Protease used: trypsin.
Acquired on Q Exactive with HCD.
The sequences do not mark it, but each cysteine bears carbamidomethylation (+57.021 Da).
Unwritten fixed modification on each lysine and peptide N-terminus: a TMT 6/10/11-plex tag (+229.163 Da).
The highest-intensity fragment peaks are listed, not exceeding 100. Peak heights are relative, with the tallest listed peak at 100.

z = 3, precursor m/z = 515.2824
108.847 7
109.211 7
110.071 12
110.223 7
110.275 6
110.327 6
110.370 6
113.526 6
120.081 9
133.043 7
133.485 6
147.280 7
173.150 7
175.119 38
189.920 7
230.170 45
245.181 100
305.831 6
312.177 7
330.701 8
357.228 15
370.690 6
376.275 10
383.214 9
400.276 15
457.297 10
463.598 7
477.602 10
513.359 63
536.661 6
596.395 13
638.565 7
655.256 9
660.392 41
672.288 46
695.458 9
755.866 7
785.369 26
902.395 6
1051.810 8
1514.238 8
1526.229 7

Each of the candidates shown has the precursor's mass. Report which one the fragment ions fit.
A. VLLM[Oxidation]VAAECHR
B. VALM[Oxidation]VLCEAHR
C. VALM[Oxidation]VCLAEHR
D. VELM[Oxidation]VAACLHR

B, that is, VALM[Oxidation]VLCEAHR. For the b and y ions, the match counts are 3 for A, 8 for B, 6 for C and 2 for D.

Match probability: 0.99
Peak labels: 110.071 -> imm H, 133.043 -> imm C(cam), 175.119 -> y(1), 230.170 -> whole tag, 312.177 -> y(2), 383.214 -> y(3), 400.276 -> b(2), 513.359 -> b(3), 596.395 -> b(4)-CH4SO, 655.256 -> y(5)-NH3, 660.392 -> b(4), 672.288 -> y(5), 785.369 -> y(6)